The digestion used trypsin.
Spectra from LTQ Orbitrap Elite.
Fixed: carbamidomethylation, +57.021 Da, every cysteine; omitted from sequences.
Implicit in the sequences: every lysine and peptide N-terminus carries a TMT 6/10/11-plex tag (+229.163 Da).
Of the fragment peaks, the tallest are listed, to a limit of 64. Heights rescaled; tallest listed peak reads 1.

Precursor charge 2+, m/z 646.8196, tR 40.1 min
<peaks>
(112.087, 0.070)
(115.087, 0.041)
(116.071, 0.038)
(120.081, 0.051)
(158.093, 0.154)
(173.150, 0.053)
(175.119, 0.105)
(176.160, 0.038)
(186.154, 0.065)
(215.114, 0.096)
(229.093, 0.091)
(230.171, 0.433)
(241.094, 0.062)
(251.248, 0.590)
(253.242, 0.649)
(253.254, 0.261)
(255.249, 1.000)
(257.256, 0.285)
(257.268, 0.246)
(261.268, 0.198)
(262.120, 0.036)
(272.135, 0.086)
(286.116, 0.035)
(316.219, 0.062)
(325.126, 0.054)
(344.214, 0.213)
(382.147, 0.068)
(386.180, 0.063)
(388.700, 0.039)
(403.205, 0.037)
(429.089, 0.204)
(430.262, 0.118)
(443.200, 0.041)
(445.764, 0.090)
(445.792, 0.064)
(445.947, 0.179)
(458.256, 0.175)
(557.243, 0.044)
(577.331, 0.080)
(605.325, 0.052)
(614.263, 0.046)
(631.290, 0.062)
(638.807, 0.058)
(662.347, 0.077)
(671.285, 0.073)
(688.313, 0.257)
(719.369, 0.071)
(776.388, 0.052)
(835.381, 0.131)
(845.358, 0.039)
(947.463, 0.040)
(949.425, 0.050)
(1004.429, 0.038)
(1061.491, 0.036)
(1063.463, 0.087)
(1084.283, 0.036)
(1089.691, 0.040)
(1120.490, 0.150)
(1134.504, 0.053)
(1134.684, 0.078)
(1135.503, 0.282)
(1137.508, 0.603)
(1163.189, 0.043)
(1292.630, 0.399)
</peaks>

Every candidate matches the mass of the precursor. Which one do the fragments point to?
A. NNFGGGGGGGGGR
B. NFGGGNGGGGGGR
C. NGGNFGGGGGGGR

The answer is A, NNFGGGGGGGGGR. Matches (b and y ions) = 13 for A, 11 for B and 10 for C.

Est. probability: 99%
Peak labels: whole tag at 230.17, precursor at 1292.63, y10 at 688.31, b1 at 344.21, b2 at 458.26, y1-NH3 at 158.09, y11 at 835.38, a2 at 430.26, y1 at 175.12, y2-NH3 at 215.11, int GGGG at 229.09, y3-NH3 at 272.14, a3 at 577.33, b4 at 662.35, y10-NH3 at 671.29, b5 at 719.37, R-NH3 immonium at 112.09, y5-NH3 at 386.18, y9 at 631.29, a1 at 316.22, b3 at 605.33, b6 at 776.39, F immonium at 120.08, y12 at 949.43, y9-NH3 at 614.26, y8-NH3 at 557.24, y6-NH3 at 443.20, y5 at 403.21, b11 at 1061.49, int FGG at 262.12